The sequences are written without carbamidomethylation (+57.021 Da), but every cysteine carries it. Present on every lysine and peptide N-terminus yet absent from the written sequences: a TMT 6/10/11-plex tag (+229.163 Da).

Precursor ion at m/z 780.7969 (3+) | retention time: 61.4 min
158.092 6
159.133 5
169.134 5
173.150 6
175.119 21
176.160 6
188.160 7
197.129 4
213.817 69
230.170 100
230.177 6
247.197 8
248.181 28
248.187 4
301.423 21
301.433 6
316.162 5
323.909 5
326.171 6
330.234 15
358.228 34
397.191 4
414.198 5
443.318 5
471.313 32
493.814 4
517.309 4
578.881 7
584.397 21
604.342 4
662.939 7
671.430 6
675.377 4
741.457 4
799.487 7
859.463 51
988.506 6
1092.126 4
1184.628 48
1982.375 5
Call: QLLSQKPVEPSASAIASR - 99%
Elemental formula: C97[13C]8H180N26[15N]2O31; Monoisotopic mass: 2339.3578 Da; Precursor error: +4.7 ppm; Intensity explained: 67%; Species: Mus musculus
Interpreted peaks:
| m/z | ion |
|---|---|
| 175.12 | y1 |
| 517.31 | y5 |
| 604.34 | y6 |
| 675.38 | y7 |
| 859.46 | y9 |
| 988.51 | y10 |
| 1184.63 | y12 |
| 358.23 | b1 |
| 471.31 | b2 |
| 584.40 | b3 |
| 671.43 | b4 |
| 799.49 | b5 |
| 578.88 | b6++ |
| 741.46 | b9++ |
| 158.09 | y1-NH3 |
| 316.16 | y3-NH3 |
| 330.23 | a1 |
| 443.32 | a2 |
| 169.13 | internal PV-CO |
| 197.13 | internal PV |
| 326.17 | internal PVE |
| 414.20 | internal PSASA |
| 230.17 | whole tag |

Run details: Species: Mus musculus. Experimental condition: run type: fraction series; material: hippocampus; time: 12 months of age; extract: RIPA-insoluble fraction (8 M urea, 2% SDS); tmt mix: wild type and N40K transgenic; fraction: 25. The protease here was trypsin. Fragmentation by HCD; spectra measured on Q Exactive HF.